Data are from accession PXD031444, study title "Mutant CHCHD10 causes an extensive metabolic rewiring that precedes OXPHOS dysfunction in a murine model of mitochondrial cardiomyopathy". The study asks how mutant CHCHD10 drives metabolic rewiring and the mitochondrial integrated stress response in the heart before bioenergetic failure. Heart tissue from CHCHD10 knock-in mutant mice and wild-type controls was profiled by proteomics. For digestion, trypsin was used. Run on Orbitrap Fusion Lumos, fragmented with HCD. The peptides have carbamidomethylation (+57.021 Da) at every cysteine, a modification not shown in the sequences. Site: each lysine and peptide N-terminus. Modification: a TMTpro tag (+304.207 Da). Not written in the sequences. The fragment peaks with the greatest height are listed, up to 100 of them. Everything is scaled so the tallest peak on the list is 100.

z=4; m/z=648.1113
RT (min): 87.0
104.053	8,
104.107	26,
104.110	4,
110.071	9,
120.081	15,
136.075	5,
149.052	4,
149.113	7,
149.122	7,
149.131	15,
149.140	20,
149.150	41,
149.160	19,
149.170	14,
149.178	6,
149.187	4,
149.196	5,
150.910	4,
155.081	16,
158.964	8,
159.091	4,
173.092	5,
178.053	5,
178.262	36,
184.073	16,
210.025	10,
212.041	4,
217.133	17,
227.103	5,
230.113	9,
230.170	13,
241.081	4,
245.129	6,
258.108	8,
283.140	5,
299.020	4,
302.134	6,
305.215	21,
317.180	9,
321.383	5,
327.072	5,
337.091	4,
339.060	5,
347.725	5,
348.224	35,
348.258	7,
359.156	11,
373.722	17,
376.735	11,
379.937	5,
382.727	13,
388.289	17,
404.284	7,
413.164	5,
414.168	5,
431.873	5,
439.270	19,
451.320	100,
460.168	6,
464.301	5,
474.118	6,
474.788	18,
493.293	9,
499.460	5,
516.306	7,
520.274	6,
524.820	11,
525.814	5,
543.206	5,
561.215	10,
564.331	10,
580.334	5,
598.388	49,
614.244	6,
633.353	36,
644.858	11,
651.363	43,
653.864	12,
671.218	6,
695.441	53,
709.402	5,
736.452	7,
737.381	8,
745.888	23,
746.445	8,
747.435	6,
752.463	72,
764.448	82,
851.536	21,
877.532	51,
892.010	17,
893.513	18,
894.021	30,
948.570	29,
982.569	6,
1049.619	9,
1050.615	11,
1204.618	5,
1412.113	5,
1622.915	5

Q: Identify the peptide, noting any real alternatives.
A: STASLLATQESDVMVGPFK
Match probability: 0.99

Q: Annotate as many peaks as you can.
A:
imm M: 104.053
imm F: 120.081
int(GP): 155.081
int(TA): 173.092
int(PF-CO): 217.133
int(TQ): 230.113
int(PF): 245.129
int(QE): 258.108
int(SDV): 302.134
whole tag: 305.215
y3(2+): 348.224
int(TQE): 359.156
y4(2+): 376.735
y1: 451.320
int(QESD): 460.168
b2: 493.293
b3: 564.331
y2: 598.388
b4-H2O: 633.353
b4: 651.363
y3: 695.441
a5: 736.452
y4: 752.463
b5: 764.448
y5: 851.536
b6: 877.532
b7: 948.570
y6: 982.569
b8: 1049.619
b8+i: 1050.615

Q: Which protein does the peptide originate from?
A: PALM2-AKAP2 fusion protein (Pakap, O54931), residues 908 to 926.

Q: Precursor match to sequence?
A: The deviation from the calculated m/z of 648.1077 is +5.6 ppm.

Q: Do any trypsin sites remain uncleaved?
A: No.

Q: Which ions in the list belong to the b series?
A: b2, b3, b4, b5, b6, b7 and b8.